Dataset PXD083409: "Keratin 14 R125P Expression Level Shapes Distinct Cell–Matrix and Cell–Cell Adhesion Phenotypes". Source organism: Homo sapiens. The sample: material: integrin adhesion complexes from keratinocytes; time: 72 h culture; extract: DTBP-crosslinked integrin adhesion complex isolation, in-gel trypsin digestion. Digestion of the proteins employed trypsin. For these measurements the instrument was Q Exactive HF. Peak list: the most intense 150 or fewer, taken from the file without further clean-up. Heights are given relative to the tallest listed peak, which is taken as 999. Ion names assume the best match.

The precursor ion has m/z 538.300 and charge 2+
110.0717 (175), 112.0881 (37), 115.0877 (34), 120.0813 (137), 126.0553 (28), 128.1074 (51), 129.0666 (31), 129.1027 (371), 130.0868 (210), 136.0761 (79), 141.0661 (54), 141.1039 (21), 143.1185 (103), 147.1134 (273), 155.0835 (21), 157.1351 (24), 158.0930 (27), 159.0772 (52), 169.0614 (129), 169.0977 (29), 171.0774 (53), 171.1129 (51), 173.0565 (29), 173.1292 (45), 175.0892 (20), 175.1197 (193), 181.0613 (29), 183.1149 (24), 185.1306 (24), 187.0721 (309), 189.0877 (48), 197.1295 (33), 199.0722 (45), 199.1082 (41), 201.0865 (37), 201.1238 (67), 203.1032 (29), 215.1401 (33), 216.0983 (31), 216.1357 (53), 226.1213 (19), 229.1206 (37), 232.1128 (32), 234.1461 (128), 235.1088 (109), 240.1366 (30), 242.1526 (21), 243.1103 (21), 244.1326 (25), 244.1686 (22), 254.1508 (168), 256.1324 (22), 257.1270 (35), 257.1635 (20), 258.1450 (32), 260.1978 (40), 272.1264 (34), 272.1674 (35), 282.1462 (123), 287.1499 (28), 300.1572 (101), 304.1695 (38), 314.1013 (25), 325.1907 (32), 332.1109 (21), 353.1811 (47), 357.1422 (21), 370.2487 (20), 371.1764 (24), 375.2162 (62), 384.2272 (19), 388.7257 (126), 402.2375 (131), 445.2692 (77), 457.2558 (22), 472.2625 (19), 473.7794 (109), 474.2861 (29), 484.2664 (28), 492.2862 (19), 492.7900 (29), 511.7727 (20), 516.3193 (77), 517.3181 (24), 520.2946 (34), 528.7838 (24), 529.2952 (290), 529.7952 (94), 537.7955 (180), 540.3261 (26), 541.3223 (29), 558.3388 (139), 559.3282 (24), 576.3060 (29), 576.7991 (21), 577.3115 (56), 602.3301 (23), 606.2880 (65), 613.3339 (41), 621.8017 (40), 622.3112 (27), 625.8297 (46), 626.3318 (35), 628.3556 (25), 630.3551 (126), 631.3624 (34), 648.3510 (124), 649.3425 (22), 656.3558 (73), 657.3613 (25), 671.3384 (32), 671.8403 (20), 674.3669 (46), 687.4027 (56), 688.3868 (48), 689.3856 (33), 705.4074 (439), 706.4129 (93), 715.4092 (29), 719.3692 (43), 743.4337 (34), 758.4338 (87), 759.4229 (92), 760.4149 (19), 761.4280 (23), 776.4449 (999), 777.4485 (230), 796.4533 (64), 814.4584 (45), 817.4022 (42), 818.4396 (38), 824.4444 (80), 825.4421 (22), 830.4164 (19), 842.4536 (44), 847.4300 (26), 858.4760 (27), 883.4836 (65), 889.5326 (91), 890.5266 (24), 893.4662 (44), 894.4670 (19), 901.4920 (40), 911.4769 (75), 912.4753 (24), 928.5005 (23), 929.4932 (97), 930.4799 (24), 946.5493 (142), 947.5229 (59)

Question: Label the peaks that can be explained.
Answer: 147.1134 [y(1)], 234.1461 [y(2)], 402.2375 [y(4)], 558.3388 [y(5)], 705.4074 [y(6)], 776.4449 [y(7)], 388.7257 [y(7)(2+)], 889.5326 [y(8)], 445.2692 [y(8)(2+)], 946.5493 [y(9)], 473.7794 [y(9)(2+)], 187.0721 [b(2)], 300.1572 [b(3)], 674.3669 [b(6)], 842.4536 [b(8)], 929.4932 [b(9)], 129.1027 [y(1)-H2O], 130.0868 [y(1)-NH3], 216.1357 [y(2)-H2O], 384.2272 [y(4)-H2O], 540.3261 [y(5)-H2O], 687.4027 [y(6)-H2O], 688.3868 [y(6)-NH3], 758.4338 [y(7)-H2O], 759.4229 [y(7)-NH3], 169.0614 [b(2)-H2O], 282.1462 [b(3)-H2O], 353.1811 [b(4)-H2O], 656.3558 [b(6)-H2O], 824.4444 [b(8)-H2O], 911.4769 [b(9)-H2O], 159.0772 [a(2)], 814.4584 [a(8)], 901.4920 [a(9)], 529.2952 [p-H2O(2+)], 141.1039 [int(PA-CO)], 143.1185 [int(GI-CO)], 157.1351 [int(IA-CO)], 169.0977 [int(PA)], 171.1129 [int(GI)], 185.1306 [int(IA)], 242.1526 [int(GIA)], 256.1324 [int(PAS)], 375.2162 [int(AFR)], 112.0881 [imm R-NH3], 120.0813 [imm F], 529.7952 [p-H2O(2+) iso1], 657.3613 [b(6)-H2O iso1], 689.3856 [y(6)-NH3 iso1], 706.4129 [y(6) iso1], 777.4485 [y(7) iso1], 825.4421 [b(8)-H2O iso1], 912.4753 [b(9)-H2O iso1]

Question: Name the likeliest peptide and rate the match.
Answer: EGIAFRPASK
Match probability: 99%

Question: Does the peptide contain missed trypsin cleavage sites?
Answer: None were missed.